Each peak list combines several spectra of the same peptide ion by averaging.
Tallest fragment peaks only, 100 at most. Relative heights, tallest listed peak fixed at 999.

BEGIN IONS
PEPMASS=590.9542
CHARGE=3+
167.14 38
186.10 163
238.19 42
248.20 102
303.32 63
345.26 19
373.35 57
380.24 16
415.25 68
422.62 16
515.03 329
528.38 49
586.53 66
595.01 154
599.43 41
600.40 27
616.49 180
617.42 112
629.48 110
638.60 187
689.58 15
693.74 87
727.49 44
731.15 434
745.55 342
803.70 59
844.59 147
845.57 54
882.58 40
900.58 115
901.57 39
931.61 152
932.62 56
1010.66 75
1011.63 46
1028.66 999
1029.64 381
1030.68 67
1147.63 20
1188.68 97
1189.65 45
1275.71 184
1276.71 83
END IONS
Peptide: FYGQSC(+57.02)PSVEDVVRK
Conf.: 99%
Modifications: carbamidomethylation on C6
Molecular formula: C77H119N21O25S
Monoisotopic mass: 1769.8407 Da
Share of listed intensity explained: 79%
Cleavages seen: 9 of 14
Peak labels: 1028.66 y9+; 731.15 y13++; 1029.64 y9+ M+1; 745.55 y6+; 515.03 y9++; 638.60 y11++; 1275.71 y11+; 616.49 y5+; 595.01 y10++; 931.61 y8+; 844.59 y7+; 629.48 y11-H2O++; 1188.68 y10+; 693.74 y12-H2O++ or y12-NH3++; 1276.71 y11+ M+1; 1010.66 y9-H2O+; 303.32 y2+; 373.35 y6++; 932.62 y8+ M+1; 845.57 y7+ M+1; 1189.65 y10+ M+1; 727.49 y6-H2O+; 599.43 y5-NH3+

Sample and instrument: The origin of the sample is Zea mays. The technique used to fragment the peptides was HCD. Expect fragment mass errors of up to 0.5 m/z.